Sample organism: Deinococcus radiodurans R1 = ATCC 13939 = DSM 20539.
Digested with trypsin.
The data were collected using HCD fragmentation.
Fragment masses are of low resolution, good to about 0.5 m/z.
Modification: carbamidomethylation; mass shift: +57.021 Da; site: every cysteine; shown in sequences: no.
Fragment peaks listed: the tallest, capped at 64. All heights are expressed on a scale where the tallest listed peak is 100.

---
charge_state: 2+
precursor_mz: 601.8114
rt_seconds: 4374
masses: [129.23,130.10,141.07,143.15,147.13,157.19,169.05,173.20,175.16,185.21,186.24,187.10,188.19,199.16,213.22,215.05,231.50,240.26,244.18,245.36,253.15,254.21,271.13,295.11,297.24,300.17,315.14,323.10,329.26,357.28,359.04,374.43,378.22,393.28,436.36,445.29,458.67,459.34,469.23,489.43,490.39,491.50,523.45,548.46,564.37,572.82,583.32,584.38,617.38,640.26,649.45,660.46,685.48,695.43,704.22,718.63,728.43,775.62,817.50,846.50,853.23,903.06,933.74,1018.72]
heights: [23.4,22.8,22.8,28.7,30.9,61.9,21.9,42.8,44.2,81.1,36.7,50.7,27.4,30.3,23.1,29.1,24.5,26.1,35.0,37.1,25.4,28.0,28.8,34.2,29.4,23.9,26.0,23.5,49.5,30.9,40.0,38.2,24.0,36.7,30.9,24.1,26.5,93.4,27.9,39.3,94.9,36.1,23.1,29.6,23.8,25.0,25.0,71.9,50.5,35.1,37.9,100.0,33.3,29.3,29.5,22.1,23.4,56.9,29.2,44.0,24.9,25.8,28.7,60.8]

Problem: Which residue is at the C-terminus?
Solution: Arginine, symbol R.

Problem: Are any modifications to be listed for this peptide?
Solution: No.

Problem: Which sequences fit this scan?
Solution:
1. ALGDADGLPAFR (prob. 0.99)

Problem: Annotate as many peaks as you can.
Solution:
y1 +R: 175.16
y3 +AF: 393.28
y4 +P: 490.39
y6 +GL: 660.46
y7 +D: 775.62
y8 +A: 846.50
y10 +GD: 1018.72
b2 +AL: 185.21
b4 +GD: 357.28
b8-H2O: 695.43
a4: 329.26
a2 or y1-H2O: 157.19
y4 isotope: 491.50